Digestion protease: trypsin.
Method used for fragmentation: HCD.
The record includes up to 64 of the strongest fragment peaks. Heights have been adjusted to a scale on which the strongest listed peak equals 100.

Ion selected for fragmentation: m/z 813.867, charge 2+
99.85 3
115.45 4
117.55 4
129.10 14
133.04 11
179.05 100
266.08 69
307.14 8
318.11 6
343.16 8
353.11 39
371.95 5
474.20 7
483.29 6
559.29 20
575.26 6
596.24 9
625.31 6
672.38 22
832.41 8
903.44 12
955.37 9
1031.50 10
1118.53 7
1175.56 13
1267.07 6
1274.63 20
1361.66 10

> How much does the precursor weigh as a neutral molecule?
1625.719 Da, obtained as 2 × (m/z − 1.00728).

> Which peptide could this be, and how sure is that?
{"IKDAMIC[Carbamidomethyl]AGASGVSSC[Carbamidomethyl]": "98%"}

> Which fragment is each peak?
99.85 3 ?
115.45 4 ?
117.55 4 ?
129.10 14 ?
133.04 11 C(cam) immonium
179.05 100 y1
266.08 69 y2
307.14 8 ?
318.11 6 int. DAM
343.16 8 ?
353.11 39 y3
371.95 5 ?
474.20 7 ?
483.29 6 ?
559.29 20 b5
575.26 6 ?
596.24 9 y6
625.31 6 ?
672.38 22 b6
832.41 8 b7
903.44 12 b8
955.37 9 y10
1031.50 10 b10
1118.53 7 b11
1175.56 13 b12
1267.07 6 ?
1274.63 20 b13
1361.66 10 b14

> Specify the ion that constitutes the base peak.
The signal at m/z 179.05 corresponds to y1, namely the last residue (C), charge 1+.

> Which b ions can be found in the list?
b5, b6, b7, b8, b10, b11, b12, b13 and b14.

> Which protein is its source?
Chymotrypsinogen A (P00766, Bos taurus), residues 176 to 191 (other genes whose proteins hold it: 1).

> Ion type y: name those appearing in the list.
y1, y2, y3, y6 and y10.